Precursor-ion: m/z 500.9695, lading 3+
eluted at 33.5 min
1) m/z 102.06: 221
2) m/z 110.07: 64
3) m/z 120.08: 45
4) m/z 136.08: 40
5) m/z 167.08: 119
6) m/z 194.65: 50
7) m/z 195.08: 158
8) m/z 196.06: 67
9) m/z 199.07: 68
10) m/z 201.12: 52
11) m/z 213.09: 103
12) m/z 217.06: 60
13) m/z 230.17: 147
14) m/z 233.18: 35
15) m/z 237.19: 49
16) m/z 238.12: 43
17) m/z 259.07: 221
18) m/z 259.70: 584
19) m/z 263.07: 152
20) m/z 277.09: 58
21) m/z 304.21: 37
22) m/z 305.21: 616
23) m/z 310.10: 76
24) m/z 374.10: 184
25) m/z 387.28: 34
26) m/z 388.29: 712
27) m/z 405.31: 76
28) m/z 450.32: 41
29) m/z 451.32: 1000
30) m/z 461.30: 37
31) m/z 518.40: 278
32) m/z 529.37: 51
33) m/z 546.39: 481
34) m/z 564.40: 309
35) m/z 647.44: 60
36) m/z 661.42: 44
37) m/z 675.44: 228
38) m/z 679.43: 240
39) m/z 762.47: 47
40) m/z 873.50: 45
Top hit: K(+304.21)LEM(+15.99)DLK(+304.21)
Match confidence: 80%
Other possibilities: nothing close
Neutral mass: 1499.887 Da
Fragment ions:
1) m/z 102.06: 221 Imm-E
2) m/z 110.07: 64 ?
3) m/z 120.08: 45 ?
4) m/z 136.08: 40 ?
5) m/z 167.08: 119 ?
6) m/z 194.65: 50 ?
7) m/z 195.08: 158 ?
8) m/z 196.06: 67 ?
9) m/z 199.07: 68 ?
10) m/z 201.12: 52 ?
11) m/z 213.09: 103 ?
12) m/z 217.06: 60 ?
13) m/z 230.17: 147 ?
14) m/z 233.18: 35 ?
15) m/z 237.19: 49 ?
16) m/z 238.12: 43 ?
17) m/z 259.07: 221 ?
18) m/z 259.70: 584 ?
19) m/z 263.07: 152 ?
20) m/z 277.09: 58 ?
21) m/z 304.21: 37 ?
22) m/z 305.21: 616 intact tag
23) m/z 310.10: 76 ?
24) m/z 374.10: 184 ?
25) m/z 387.28: 34 ?
26) m/z 388.29: 712 ?
27) m/z 405.31: 76 a1
28) m/z 450.32: 41 ?
29) m/z 451.32: 1000 y1
30) m/z 461.30: 37 ?
31) m/z 518.40: 278 a2
32) m/z 529.37: 51 b2-NH3
33) m/z 546.39: 481 b2
34) m/z 564.40: 309 y2
35) m/z 647.44: 60 a3
36) m/z 661.42: 44 y3-H2O
37) m/z 675.44: 228 b3
38) m/z 679.43: 240 y3
39) m/z 762.47: 47 y4-CH4SO
40) m/z 873.50: 45 b5-CH4SO

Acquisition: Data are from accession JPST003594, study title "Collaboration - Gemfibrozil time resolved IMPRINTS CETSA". Organism of origin: Homo sapiens. Sample details: strain: PC3; fraction: 8. Peptides were produced with trypsin as the protease. Acquired on Q Exactive with HCD.